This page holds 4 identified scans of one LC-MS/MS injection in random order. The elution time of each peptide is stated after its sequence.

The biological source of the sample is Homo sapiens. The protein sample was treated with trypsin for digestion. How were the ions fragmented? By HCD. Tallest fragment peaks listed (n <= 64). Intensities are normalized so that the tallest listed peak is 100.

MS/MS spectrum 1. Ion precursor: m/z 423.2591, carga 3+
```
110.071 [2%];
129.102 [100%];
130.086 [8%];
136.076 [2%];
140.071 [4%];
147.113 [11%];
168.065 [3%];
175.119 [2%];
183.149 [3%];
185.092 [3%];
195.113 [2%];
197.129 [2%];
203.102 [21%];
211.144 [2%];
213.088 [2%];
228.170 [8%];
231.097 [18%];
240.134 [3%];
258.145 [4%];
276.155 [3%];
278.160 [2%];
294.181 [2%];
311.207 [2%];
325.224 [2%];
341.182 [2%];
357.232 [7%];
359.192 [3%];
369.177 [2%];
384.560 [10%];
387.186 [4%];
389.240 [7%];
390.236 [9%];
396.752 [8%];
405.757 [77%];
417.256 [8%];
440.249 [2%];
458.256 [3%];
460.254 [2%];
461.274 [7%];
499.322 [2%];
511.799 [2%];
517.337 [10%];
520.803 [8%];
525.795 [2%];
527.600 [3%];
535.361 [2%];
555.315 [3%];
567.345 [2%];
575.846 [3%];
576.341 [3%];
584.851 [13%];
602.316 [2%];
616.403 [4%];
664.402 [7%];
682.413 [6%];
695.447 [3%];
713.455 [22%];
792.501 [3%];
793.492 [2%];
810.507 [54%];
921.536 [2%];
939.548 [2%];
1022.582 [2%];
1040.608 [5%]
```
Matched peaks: 147.11: y1, 276.16: y2, 389.24: y3, 517.34: y4, 616.40: y5, 713.46: y6, 357.23: y6(2+), 810.51: y7, 405.76: y7(2+), 939.55: y8, 1040.61: y9, 520.80: y9(2+), 584.85: y10(2+), 390.24: y10(3+), 228.17: b2, 458.26: b4, 555.32: b5, 278.16: b5(2+), 129.10: y1-H2O, 130.09: y1-NH3, 258.15: y2-H2O, 499.32: y4-H2O, 695.45: y6-H2O, 792.50: y7-H2O, 396.75: y7-H2O(2+), 921.54: y8-H2O, 461.27: y8-H2O(2+), 1022.58: y9-H2O, 511.80: y9-H2O(2+), 575.85: y10-H2O(2+), 576.34: y10-NH3(2+), 211.14: b2-NH3, 311.21: b3-H2O, 440.25: b4-H2O, 417.26: precursor-H2O(3+), 195.11: int. PP, 197.13: int. PV, 203.10: int. TE-CO, 213.09: int. TE-H2O, 231.10: int. TE, 294.18: int. PPV, 325.22: int. PVK, 341.18: int. KTE-H2O, 359.19: int. KTE, 535.36: int. PPVKL, 664.40: int. PPVKLE
Top hit: VKTEPPVKLEK
Probability: 99%
Next best: -
RT (min): 24.3

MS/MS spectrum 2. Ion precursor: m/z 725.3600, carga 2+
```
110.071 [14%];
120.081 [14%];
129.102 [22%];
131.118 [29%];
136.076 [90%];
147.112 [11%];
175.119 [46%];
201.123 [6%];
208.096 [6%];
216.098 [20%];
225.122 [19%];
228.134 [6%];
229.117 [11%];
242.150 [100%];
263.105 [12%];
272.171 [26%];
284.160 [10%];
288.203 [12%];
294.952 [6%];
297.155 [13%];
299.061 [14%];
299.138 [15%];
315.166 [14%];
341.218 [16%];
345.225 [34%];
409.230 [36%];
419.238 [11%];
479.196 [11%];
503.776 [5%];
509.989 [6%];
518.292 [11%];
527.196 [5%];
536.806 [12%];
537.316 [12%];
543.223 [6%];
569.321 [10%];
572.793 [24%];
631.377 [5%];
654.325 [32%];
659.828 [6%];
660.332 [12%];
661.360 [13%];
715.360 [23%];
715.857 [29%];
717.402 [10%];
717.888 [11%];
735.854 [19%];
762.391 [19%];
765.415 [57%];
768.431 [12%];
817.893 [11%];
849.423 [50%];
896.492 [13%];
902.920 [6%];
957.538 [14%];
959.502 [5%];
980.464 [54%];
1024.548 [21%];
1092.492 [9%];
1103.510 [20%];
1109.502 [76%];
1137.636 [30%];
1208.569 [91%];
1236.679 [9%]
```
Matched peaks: 175.12: y1, 272.17: y2, 419.24: y3, 762.39: y6, 849.42: y7, 980.46: y8, 1109.50: y9, 1208.57: y10, 242.15: b2, 341.22: b3, 1092.49: y9-NH3, 225.12: b2-NH3, 120.08: immonium F
Top hit: LQVEMSSQQFPR
Probability: 99%
Next best: -
RT (min): 38.1

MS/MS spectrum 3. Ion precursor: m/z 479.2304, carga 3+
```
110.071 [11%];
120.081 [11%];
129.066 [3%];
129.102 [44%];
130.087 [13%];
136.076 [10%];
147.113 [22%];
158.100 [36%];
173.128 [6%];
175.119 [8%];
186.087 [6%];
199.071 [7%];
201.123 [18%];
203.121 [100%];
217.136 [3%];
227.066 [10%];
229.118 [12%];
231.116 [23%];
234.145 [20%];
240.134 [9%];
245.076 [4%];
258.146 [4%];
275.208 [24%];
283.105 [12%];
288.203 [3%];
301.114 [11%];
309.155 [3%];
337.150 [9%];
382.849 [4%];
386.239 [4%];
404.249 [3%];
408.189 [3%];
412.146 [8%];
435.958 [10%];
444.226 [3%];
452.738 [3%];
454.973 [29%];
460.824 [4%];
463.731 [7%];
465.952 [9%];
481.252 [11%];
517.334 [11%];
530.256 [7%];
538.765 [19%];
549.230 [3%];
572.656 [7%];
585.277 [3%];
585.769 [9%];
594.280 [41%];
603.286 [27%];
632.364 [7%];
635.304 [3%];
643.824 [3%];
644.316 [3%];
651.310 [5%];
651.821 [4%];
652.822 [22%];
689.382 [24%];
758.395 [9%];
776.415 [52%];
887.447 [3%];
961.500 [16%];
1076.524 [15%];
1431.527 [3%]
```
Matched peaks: 147.11: y1, 275.21: y2, 404.25: y3, 517.33: y4, 632.36: y5, 689.38: y6, 776.42: y7, 452.74: y8(2+), 961.50: y9, 481.25: y9(2+), 1076.52: y10, 538.77: y10(2+), 603.29: y11(2+), 652.82: y12(2+), 231.12: b2, 129.10: y1-H2O, 130.09: y1-NH3, 386.24: y3-H2O, 887.45: y8-NH3, 444.23: y8-NH3(2+), 530.26: y10-NH3(2+), 594.28: y11-H2O(2+), 203.12: a2, 186.09: int. GQ, 201.12: int. VE-CO, 227.07: int. ED-H2O, 229.12: int. VE, 240.13: int. EK-H2O, 245.08: int. ED, 258.15: int. EK, 301.11: int. DGQ
Top hit: MVEDGQSGDLEKK
Probability: 99%
Next best: -
RT (min): 21.5

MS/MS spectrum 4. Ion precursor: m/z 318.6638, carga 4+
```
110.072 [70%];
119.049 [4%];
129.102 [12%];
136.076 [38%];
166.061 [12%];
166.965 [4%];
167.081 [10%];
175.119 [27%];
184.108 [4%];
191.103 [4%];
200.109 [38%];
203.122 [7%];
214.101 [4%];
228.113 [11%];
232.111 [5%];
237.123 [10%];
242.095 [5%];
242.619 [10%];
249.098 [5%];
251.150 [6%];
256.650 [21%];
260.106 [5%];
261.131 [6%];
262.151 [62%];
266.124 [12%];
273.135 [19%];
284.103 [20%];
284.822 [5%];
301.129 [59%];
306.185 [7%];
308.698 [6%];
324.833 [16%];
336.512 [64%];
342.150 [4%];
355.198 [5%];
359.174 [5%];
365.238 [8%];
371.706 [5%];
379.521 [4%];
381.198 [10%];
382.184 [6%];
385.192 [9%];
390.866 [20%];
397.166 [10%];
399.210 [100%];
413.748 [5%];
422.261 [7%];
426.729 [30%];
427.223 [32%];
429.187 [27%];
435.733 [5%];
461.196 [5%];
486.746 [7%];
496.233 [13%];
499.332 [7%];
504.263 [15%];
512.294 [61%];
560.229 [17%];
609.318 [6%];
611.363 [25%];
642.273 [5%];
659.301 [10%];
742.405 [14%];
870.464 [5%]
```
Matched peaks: 175.12: y1, 262.15: y2, 399.21: y3, 200.11: y3(2+), 512.29: y4, 256.65: y4(2+), 611.36: y5, 306.19: y5(2+), 742.41: y6, 371.71: y6(2+), 870.46: y7, 435.73: y7(2+), 504.26: y8(2+), 336.51: y8(3+), 390.87: y9(3+), 381.20: y3-H2O, 382.18: y3-NH3, 191.10: y3-H2O(2+), 426.73: y7-H2O(2+), 427.22: y7-NH3(2+), 237.12: a2, 232.11: int. QM-CO, 251.15: int. LH, 260.11: int. QM, 266.12: int. HQ, 273.14: int. YH-CO, 301.13: int. YH, 359.17: int. QMV, 397.17: int. HQM, 429.19: int. YHQ, 496.23: int. HQMV, 560.23: int. YHQM, 110.07: immonium H, 136.08: immonium Y
Top hit: TYHQMVLHSR
Probability: 99%
Next best: -
RT (min): 23.0